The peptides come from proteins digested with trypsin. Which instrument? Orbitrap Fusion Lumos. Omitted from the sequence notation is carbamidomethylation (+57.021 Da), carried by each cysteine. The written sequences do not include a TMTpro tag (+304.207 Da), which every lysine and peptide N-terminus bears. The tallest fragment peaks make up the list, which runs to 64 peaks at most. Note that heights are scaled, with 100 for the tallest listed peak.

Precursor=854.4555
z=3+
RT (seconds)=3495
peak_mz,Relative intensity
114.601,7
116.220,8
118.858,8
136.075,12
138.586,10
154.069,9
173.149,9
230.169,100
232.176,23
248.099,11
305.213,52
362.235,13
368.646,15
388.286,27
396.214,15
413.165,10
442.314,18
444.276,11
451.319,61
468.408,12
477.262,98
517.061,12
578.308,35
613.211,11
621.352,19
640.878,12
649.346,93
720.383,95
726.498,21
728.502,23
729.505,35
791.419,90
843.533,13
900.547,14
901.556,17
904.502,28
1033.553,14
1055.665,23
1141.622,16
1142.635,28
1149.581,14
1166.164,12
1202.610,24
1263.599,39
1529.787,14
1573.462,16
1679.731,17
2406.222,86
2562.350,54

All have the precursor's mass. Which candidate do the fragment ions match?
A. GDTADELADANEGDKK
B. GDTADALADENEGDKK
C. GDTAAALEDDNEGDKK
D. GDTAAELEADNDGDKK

The answer is C, GDTAAALEDDNEGDKK. Counting the matched b and y ions gives 8 for A, 8 for B, 12 for C and 8 for D.

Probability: 99%
Annotation: 451.319 (y1+); 442.314 (y2++); 1055.665 (y4+); 362.235 (b1+); 477.262 (b2+); 578.308 (b3+); 649.346 (b4+); 720.383 (b5+); 791.419 (b6+); 904.502 (b7+); 1033.553 (b8+); 1263.599 (b10+); 640.878 (y6-H2O++); 621.352 (a4+); 305.213 (whole tag)